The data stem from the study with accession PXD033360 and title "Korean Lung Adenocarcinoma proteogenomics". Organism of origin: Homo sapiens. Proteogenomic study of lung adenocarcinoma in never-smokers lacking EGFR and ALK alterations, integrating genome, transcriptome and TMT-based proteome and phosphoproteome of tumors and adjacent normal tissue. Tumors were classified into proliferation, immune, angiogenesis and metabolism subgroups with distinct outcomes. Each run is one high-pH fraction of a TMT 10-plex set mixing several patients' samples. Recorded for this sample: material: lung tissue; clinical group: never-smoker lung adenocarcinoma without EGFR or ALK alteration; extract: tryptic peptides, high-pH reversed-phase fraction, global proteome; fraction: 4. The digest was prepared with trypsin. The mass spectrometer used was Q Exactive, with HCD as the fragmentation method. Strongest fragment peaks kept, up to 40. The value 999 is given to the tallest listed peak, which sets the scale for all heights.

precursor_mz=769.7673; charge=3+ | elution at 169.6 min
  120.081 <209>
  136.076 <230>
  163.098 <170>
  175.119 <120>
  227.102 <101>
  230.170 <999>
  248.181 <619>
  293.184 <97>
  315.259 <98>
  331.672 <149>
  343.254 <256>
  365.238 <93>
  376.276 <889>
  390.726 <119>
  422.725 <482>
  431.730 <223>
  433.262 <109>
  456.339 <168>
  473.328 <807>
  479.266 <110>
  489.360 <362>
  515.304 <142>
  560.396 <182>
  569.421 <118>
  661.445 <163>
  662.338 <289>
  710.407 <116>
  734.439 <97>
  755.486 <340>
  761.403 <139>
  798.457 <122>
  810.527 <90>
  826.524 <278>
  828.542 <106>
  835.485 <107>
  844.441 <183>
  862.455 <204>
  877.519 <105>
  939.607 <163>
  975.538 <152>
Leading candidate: [TMT6plex]-DLGM[Oxidation]VTILVQDTDTALK[TMT6plex] (confidence 99%)
Chemical formula: C95[13C]8H177N21[15N]2O33S
Theoretical neutral mass: 2306.2809 Da
Matched intensity: 41%
Protein: Bifunctional epoxide hydrolase 2 (EPHX2, P34913)
Residues: 195-211
Species: Homo sapiens
Observed mass: 2306.280 Da
Residues whose order the peaks leave open: D1-G3, L8-D11, T12-D13
Annotation: 230.17 (whole tag), 376.28 (y1), 489.36 (y2), 515.30 (b3), 560.40 (y3), 661.45 (y4), 662.34 (b4), 761.40 (b5), 798.46 (b6-CH4SO), 844.44 (b6-H2O), 862.46 (b6), 877.52 (y6), 975.54 (b7)